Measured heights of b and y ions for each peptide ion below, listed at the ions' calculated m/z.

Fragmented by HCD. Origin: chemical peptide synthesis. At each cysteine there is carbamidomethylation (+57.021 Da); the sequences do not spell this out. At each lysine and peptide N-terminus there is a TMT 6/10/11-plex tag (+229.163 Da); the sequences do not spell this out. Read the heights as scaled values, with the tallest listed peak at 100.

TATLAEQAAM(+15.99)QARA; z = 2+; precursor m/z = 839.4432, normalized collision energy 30
246.156 12 y2+
317.193 12 y3+
331.218 88 b1+
402.255 74 b2+
445.252 19 y4+
503.303 100 b3+
616.387 91 b4+
663.324 12 y6+
687.424 70 b5+
734.361 14 y7+
794.919 65 b13++
816.466 81 b6+
862.420 35 y8+
944.525 53 b7+
991.463 21 y9+
1015.562 49 b8+
1062.500 33 y10+
1086.599 37 b9+
1175.584 14 y11+
1233.635 9 b10+
1276.631 26 y12+
1347.669 28 y13+

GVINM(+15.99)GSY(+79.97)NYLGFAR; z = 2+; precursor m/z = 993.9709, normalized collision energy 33
175.119 57 y1+
246.156 23 y2+
287.192 43 b1+
386.260 100 b2+
393.224 12 y3+
450.246 45 y4+
499.344 76 b3+
563.330 18 y5+
613.387 51 b4+
726.393 11 y6+
760.422 11 b5+
817.444 5 b6+
840.436 8 y7+
904.476 11 b7+
1170.498 7 y9+
1227.519 23 y10+
1261.549 5 b9+
1374.555 4 y11+
1424.612 22 b10+
1488.598 9 y12+
1537.696 15 b11+
1601.682 6 y13+
1812.823 4 b14+

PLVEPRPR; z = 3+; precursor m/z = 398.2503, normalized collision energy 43
175.119 64 y1+
214.640 7 y3++
263.166 100 y4++
272.172 60 y2+
327.223 4 b1+
377.222 2 y6++
433.764 3 y7++
440.307 88 b2+
525.326 15 y4+
539.375 24 b3+
654.368 3 y5+
668.418 7 b4+
753.437 4 y6+
866.521 3 y7+

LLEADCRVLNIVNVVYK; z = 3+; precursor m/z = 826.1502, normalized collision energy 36
343.254 22 b1+
376.276 21 y1+
456.338 11 b2+
539.339 33 y2+
544.292 8 b7++
585.381 11 b3+
593.826 2 b8++
638.407 25 y3+
650.368 3 b9++
656.418 6 b4+
707.390 17 b10++
737.476 9 y4+
763.932 14 b11++
771.445 62 b5+
773.488 3 y11++
813.466 14 b12++
851.519 21 y5+
853.503 100 y12++
870.487 32 b13++
911.016 2 y13++
920.022 19 b14++
931.476 2 b6+
946.535 9 y14++
950.587 13 y6+
969.556 16 b15++
1011.056 8 y15++
1051.088 5 b16++
1063.671 3 y7+
1067.598 19 y16++
1177.714 4 y8+
1290.798 3 y9+
1299.729 1 b9+
1389.867 2 y10+
1413.772 1 b10+
1625.925 2 b12+
1739.968 1 b13+

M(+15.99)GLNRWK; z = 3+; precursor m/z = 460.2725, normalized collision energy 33
281.681 4 y2++
359.732 6 y3++
376.276 100 y1+
409.231 16 b5++
416.753 4 y4++
434.227 11 b2+
473.295 6 y5++
501.806 63 y6++
547.311 10 b3+
562.355 55 y2+

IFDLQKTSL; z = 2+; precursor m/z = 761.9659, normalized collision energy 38
343.254 64 b1+
490.323 18 b2+
602.379 31 b6++
605.350 100 b3+
652.903 17 b7++
677.440 23 y4+
696.419 14 b8++
718.434 18 b4+
805.498 19 y5+
846.492 19 b5+
918.582 39 y6+
1033.609 13 y7+
1180.677 35 y8+

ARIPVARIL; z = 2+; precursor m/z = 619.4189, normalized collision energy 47
132.102 18 y1+
245.186 32 y2+
301.207 61 b1+
334.226 32 b4++
334.726 18 y6++
383.760 36 b5++
401.287 18 y3+
419.279 32 b6++
457.308 100 b2+
472.324 18 y4+
497.330 36 b7++
553.872 4 b8++
570.393 11 b3+
571.393 18 y5+
667.445 7 b4+
668.445 100 y6+
766.514 21 b5+
781.529 29 y7+
837.551 57 b6+